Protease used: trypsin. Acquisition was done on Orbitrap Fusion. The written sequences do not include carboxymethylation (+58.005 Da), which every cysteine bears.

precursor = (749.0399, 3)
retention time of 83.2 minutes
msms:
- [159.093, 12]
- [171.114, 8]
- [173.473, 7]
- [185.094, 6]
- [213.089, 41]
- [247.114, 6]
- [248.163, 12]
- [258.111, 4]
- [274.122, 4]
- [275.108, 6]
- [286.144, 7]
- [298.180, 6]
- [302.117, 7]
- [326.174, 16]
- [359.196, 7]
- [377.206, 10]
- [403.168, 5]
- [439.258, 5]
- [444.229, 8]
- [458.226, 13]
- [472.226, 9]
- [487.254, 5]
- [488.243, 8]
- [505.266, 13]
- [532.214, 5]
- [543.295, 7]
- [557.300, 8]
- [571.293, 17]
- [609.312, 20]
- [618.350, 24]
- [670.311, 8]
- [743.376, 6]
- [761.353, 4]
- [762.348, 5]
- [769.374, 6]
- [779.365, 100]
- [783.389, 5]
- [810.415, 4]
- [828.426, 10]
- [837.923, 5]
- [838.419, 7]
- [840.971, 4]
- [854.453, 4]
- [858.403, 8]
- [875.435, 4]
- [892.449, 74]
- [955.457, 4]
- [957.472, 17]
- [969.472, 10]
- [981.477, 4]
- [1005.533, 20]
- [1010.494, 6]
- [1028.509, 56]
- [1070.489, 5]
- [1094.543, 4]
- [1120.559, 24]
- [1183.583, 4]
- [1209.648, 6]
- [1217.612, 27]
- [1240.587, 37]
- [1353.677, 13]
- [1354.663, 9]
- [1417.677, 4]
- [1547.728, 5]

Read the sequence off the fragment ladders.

The precursor at m/z 749.0399, charge 3+, has a neutral mass of 2244.098 Da.

Take water plus a proton (19.018) as the start and read the y series from the C-terminus:
y2 248.163: +229.145 = a gap that fits K + T (order open)
y3 377.206: +129.043 = E
y4 505.266: +128.060 = Q
y5 618.350: +113.084 = L/I
y6 779.365: +161.015 = C(+58.01)
y7 892.449: +113.084 = L/I
y8 1005.533: +113.084 = L/I
y9 1120.559: +115.026 = D
y10 1217.612: +97.053 = P
y12 1417.677: +200.065 = a gap that fits A + E (order open)
Step from the final y ion to the whole peptide (MH+): 827.43 = a gap, left open

b fragments, read from the N-terminus, starting with one proton (1.007):
b2 171.114: +170.107 = a gap that fits A + V, or G + L/I (order open)
b3 286.144: +115.030 = D
b4 472.226: +186.082 = W
b5 571.293: +99.067 = V
b7 828.426: +257.133 = a gap that fits A + W, or E + K, or R + T (order open)
b8 957.472: +129.046 = E
b9 1028.509: +71.037 = A
b11 1240.587: +212.078 = a gap that fits D + P (order open)
b12 1353.677: +113.090 = L/I

That gives (170.107 Da)DWV(257.133 Da)EAPDLLCLQE(229.145 Da); these steps do not settle the rest. Any L could be I.

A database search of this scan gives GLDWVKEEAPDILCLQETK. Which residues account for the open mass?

The gap of 170.107 is GL, calculated 170.106.
The gap of 257.133 is KE, calculated 257.138.
The gap of 229.145 is TK, calculated 229.143.
Total: 2244.098 Da calculated, 2244.098 Da from the precursor.

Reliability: near certain, 99%
Peak assignments:
  779.365 y_6
  892.449 y_7
  1028.509 b_9
  213.089 PD internal
  1240.587 b_11
  1217.612 y_10
  618.350 y_5
  1120.559 y_9
  1005.533 y_8
  609.312 y_10^2
  571.293 b_5
  957.472 b_8
  326.174 PDI internal
  505.266 y_4
  1353.677 b_12
  458.226 KEEA internal
  159.093 immonium W
  248.163 y_2
  377.206 y_3
  828.426 b_7
  472.226 b_4
  171.114 b_2
  444.229 a_4
  488.243 y_4-17
  359.196 y_3-18
  543.295 a_5
  302.117 DW internal
  286.144 b_3
  838.419 y_14^2 13C
  185.094 PD-28 internal
  743.376 precursor-17^3
  1010.494 b_9-18
  275.108 LC internal
  247.114 LC-28 internal
  487.254 y_4-18
  762.348 y_6-17
  403.168 CLQ internal
  837.923 y_14^2
  532.214 CLQE internal
  439.258 PDIL internal
  761.353 y_6-18
  274.122 DW-28 internal
  875.435 y_7-17
  1094.543 y_18^2
  1417.677 y_12
  258.111 QE internal
  810.415 b_7-18